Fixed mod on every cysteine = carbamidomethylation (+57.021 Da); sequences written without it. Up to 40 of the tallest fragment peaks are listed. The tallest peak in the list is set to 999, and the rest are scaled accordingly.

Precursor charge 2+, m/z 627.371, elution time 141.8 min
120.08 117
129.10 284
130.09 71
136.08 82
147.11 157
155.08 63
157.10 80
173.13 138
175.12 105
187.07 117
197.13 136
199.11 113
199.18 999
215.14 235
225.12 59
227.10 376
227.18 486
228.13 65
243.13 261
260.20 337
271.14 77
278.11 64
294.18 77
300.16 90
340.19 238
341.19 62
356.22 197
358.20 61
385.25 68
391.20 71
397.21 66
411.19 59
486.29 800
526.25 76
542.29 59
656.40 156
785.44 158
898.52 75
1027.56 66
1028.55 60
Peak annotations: {"y1 +K": 147.11, "y2 +L": 260.20, "y4 +PE": 486.29, "y6 +GL": 656.40, "y7 +E": 785.44, "y8 +I": 898.52, "y9 +E": 1027.56, "b2 +IL": 227.18, "b3 +E": 356.22, "y1-H2O": 129.10, "y1-NH3": 130.09, "a2": 199.18, "internal EG": 187.07, "internal PE-CO": 199.11, "internal LE-CO": 215.14, "internal LE-H2O": 225.12, "internal PE": 227.10, "internal LE": 243.13, "internal IEG": 300.16, "internal LPE": 340.19, "internal EGLP": 397.21}
What it could be:
1. ILEIEGLPELK 0.99
Formula: C58H100N12O18
Theoretical neutral mass: 1252.7279 Da
Backbone bonds with an ion: 7 of 10
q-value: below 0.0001
Source protein: Aconitate hydratase B (acnB, B4F0Y3)
Organism: Proteus mirabilis

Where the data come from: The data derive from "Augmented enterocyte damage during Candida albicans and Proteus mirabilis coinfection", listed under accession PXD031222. Species listed for the study: Candida albicans and Proteus mirabilis HI4320. Experimental condition: strain: HI4320; medium: KBM cell culture medium; treatment: none (unconditioned medium); time: 5 h. For digestion, trypsin was used. Recorded on Q Exactive HF.